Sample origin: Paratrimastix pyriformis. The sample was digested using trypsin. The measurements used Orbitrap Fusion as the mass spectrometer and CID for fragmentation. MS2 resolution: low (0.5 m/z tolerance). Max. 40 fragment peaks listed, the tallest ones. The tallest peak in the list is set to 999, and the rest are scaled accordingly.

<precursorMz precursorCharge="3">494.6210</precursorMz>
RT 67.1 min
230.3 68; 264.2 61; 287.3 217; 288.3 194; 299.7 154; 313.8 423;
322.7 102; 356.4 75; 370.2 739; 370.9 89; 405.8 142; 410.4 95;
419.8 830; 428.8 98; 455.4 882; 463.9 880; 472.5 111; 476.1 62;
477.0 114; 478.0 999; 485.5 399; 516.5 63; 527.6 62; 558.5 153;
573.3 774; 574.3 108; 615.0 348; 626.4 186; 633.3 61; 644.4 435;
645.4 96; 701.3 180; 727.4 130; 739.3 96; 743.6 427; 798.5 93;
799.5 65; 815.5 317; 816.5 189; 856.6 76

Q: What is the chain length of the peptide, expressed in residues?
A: It has 11 residues.

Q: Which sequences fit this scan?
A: [+229.1629]-HC[+57.0215]VLVAPSTLR, 99%

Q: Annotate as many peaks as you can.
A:
* 264.2 = b2 2+
* 287.3 = y5 2+
* 322.7 = y6 2+
* 370.2 = b4 2+
* 419.8 = b5 2+
* 428.8 = y8 2+
* 455.4 = b6 2+
* 527.6 = b2
* 558.5 = y10 2+
* 573.3 = y5
* 574.3 = y5 iso1
* 626.4 = b3
* 644.4 = y6
* 645.4 = y6 iso1
* 739.3 = b4
* 743.6 = y7
* 856.6 = y8

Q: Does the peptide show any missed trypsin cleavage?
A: None.

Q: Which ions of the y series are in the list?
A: y5, y6, y7, y8 and y10.

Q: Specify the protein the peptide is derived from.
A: ATP-dependent RNA helicase (PAPYR_5797, A0ABQ8UGN2), residues 553 to 563.

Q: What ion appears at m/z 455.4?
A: mz=455.4; ion=b6 2+; description=the first 6 residues (HCVLVA), charge 2+